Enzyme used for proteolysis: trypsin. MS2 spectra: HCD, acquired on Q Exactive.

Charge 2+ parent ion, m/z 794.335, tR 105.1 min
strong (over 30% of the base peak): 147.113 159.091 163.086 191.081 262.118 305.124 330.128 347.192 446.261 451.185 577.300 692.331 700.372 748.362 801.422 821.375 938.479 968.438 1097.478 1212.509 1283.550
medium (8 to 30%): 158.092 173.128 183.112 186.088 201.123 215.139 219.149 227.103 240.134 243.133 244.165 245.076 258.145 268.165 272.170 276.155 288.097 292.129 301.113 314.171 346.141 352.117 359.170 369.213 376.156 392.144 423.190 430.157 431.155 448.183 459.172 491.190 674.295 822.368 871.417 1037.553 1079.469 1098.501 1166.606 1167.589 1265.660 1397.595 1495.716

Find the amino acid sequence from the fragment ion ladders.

A precursor at m/z 794.335 with charge 2+ means a neutral mass of 1586.655 Da.

We read the y series from the C-terminus, starting from water plus a proton (19.018):
y1 147.113: +128.095 = K
y2 276.155: +129.042 = E
y3 347.192: +71.037 = A
y4 446.261: +99.069 = V
y5 577.300: +131.039 = M
y6 692.331: +115.031 = D
y7 821.375: +129.044 = E
y8 968.438: +147.063 = F
y9 1097.478: +129.040 = E
y10 1212.509: +115.031 = D
y11 1283.550: +71.041 = A
y12 1397.595: +114.045 = N
Last y ion to MH+: 190.07 = F with the terminal +43.01

The b ladder begins at 1.007 (a proton) and is read from the N-terminus:
b1 191.081: +190.074 = F with the terminal +43.01
b2 305.124: +114.043 = N
b(n) 491.190: +186.066 = a gap (could be W, or A + D, or E + G, in either order)

The sequence assigned to this spectrum is (carb)-FNADEFEDMVAEK, and its computed mass is 1586.656 Da.

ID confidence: very likely
Marked peaks: y1 (147.113), int(NA-28) (158.092), a1 (163.086), int(NA) (186.088), b1 (191.081), int(DE) (245.076), y2-18 (258.145), y2 (276.155), b2-17 (288.097), int(NAD) (301.113), b2 (305.124), int(DMV) (346.141), y3 (347.192), int(DEF) (392.144), int(NADE) (430.157), y4 (446.261), b4 (491.190), y5 (577.300), y6 (692.331), y7 (821.375), y8 (968.438), y9-18 (1079.469), y9 (1097.478), y10 (1212.509), y11 (1283.550), y12 (1397.595)